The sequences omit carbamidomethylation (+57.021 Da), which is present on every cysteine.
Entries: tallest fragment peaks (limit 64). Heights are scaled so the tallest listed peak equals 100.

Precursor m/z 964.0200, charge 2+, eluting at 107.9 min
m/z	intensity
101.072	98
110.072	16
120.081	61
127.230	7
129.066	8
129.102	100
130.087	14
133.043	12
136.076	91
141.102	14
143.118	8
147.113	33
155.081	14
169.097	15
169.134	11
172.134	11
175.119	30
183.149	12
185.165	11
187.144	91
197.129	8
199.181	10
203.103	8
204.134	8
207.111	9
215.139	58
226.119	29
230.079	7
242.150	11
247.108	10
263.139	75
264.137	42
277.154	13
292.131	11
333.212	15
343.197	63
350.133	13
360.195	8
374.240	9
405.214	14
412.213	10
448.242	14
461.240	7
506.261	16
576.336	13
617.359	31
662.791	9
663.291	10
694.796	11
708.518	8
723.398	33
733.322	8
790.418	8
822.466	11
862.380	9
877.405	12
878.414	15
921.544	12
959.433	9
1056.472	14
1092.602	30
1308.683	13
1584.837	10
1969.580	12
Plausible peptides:
1) TLQYLSQ(+0.98)GNVVFKDSVK, 75%
2) TLQYLSQGNVVFKDSVK as its M+1 isotope, 15%
Observed mass: 1926.025 Da
Assigned peaks (best match):
m/z 101.07: imm Q
m/z 120.08: imm F
m/z 129.10: y1-H2O+
m/z 130.09: y1-NH3+
m/z 136.08: imm Y
m/z 147.11: y1+
m/z 187.14: a2+
m/z 197.13: b2-H2O+
m/z 215.14: b2+
m/z 242.15: int(LQ)
m/z 277.15: int(YL)
m/z 292.13: int(QY)
m/z 333.21: y3+
m/z 343.20: b3+
m/z 405.21: int(LQY)
m/z 448.24: y4+
m/z 506.26: b4+
m/z 576.34: y5+
m/z 723.40: y6+
m/z 822.47: y7+
m/z 921.54: y8+
m/z 1092.60: y10+
m/z 1308.68: y12+
m/z 1584.84: y14+

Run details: Source organism: Homo sapiens. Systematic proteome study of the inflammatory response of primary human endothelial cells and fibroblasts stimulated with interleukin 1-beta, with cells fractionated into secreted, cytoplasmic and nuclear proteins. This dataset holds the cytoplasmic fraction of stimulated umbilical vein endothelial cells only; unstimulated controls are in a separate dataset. Sample details: strain: HUVEC (primary human umbilical vein endothelial cells); material: endothelial cells; treatment: interleukin 1-beta; extract: cytoplasmic fraction; method: Q Exactive, data-dependent acquisition, label-free. enzyme=trypsin. Frag. method: HCD.